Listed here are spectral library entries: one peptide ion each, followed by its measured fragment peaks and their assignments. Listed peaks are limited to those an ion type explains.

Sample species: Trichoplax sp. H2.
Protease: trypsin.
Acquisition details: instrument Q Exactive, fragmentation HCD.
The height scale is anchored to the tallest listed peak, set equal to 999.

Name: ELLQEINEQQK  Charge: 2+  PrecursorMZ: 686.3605
101.071 137 imm(Q)
102.055 154 a(1)
129.102 584 y(1)-H2O
130.087 188 y(1)-NH3
147.113 257 y(1)
215.139 777 a(2)
225.123 231 b(2)-H2O
243.133 999 b(2)
646.315 184 y(5)
759.397 231 y(6)
888.435 276 y(7)
999.484 230 y(8)-NH3
1129.574 264 y(9)
Match probability: 0.99